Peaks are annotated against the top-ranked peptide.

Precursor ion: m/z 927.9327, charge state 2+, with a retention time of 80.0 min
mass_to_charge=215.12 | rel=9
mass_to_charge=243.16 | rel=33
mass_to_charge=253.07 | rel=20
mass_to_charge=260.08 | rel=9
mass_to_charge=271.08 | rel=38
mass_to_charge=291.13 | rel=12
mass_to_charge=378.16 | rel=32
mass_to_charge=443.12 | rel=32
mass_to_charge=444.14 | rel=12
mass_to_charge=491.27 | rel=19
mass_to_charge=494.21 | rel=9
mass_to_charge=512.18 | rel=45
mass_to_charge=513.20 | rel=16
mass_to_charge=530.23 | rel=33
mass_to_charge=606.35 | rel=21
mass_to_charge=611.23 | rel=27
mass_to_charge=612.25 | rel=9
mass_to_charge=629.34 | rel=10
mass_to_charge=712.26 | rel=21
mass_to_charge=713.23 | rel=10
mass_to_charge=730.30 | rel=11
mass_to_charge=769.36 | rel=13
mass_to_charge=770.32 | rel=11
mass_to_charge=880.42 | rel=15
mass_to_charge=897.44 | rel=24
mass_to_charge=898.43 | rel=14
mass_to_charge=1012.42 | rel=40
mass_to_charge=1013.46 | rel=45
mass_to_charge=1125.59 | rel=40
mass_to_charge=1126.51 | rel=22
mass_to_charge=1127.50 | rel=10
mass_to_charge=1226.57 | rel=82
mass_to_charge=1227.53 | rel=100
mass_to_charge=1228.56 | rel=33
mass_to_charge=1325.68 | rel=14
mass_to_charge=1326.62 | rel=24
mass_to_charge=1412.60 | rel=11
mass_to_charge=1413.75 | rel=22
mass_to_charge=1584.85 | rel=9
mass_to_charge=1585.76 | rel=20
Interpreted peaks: 291.13 is y3+, 378.16 is y4+, 443.12 is b4+, 444.14 is b4+ isotope, 491.27 is y5+, 512.18 is b5-H2O+, 513.20 is b5-H2O+ isotope, 530.23 is b5+, 606.35 is y6+, 611.23 is b6-H2O+, 612.25 is b6-H2O+ isotope, 629.34 is b6+, 712.26 is b7-H2O+, 713.23 is b7-H2O+ isotope, 730.30 is b7+, 769.36 is y7+, 880.42 is y8-NH3+, 897.44 is y8+, 898.43 is y8+ isotope, 1012.42 is y9+, 1125.59 is y10+, 1126.51 is y10+ isotope, 1226.57 is y11+, 1325.68 is y12+, 1412.60 is y13+
Leading candidate: (fo)-VEGESVTLDQYDISGSK
Estimated confidence: tentative
Could also be: VEGES(fo)VTLDQYDISGSK [doubtful]
Observed mass: 1853.851 Da

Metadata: organism=Danio rerio. Experimental condition: material: extracellular vesicles. Cleavage enzyme: trypsin. The peptide ions were fragmented by HCD; the mass spectrometer was LTQ Orbitrap. Low-resolution MS/MS; allow 0.5 m/z on fragment masses.